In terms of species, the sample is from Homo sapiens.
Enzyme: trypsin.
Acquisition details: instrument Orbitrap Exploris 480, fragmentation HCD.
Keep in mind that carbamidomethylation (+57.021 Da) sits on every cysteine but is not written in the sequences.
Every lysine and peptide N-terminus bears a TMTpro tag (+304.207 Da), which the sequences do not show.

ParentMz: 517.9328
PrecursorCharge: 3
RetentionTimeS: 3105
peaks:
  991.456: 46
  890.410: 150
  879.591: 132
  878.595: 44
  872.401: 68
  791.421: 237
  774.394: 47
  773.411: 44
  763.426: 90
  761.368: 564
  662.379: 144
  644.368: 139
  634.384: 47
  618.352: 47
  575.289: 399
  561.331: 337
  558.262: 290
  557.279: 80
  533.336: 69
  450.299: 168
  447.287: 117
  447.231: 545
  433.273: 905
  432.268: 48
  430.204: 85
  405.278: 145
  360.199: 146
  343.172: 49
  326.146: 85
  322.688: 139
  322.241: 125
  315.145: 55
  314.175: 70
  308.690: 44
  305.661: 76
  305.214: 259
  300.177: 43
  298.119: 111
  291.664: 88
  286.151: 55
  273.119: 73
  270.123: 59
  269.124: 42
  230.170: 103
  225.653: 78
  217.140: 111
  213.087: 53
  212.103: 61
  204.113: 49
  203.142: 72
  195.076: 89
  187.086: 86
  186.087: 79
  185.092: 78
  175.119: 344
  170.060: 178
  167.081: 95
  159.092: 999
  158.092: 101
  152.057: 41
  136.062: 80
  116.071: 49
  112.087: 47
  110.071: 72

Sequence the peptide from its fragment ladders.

With a charge of 3+, the precursor at m/z 517.9328 amounts to 1550.777 Da as a neutral molecule.

y fragments, read from the C-terminus, starting with one water and one proton (19.018):
y1 175.119: +156.101 = R
y3 360.199: +185.080 = a gap consistent with A + N, or G + Q
y4 447.231: +87.032 = S
y5 575.289: +128.058 = Q
y6 761.368: +186.079 = W
y7 890.410: +129.042 = E
y8 991.456: +101.046 = T
Delta mass, final y ion to intact peptide (MH+): 560.33 = possibly Q + Q, after taking off the terminal +304.21

b ions, from the N-terminus, starting at a proton (1.007):
b1 433.273: +432.266 = Q with the terminal +304.21
b2 561.331: +128.058 = Q
b3 662.379: +101.048 = T
b4 791.421: +129.042 = E

These singly charged ions give only part of the sequence: QQTEWQS[185.080 Da]R.

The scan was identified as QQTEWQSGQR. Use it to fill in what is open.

- GQ: calculated 185.080, observed 185.080
Its calculated mass is 1550.776 Da, and the precursor gives 1550.777.

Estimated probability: 99%
Ions assigned:
  159.092 immonium W
  433.273 b1
  761.368 y6
  447.231 y4
  575.289 y5
  175.119 y1
  561.331 b2
  558.262 y5-NH3
  305.214 whole tag
  791.421 b4
  890.410 y7
  360.199 y3
  405.278 a1
  662.379 b3
  644.368 b3-H2O
  158.092 y1-NH3
  763.426 a4
  430.204 y4-NH3
  557.279 y5-H2O
  186.087 GQ internal
  273.119 QSG internal
  533.336 a2
  872.401 y7-H2O
  315.145 WQ internal
  286.151 y2-NH3
  343.172 y3-NH3
  112.087 immonium R-NH3
  774.394 b4-NH3
  634.384 a3
  991.456 y8
  773.411 b4-H2O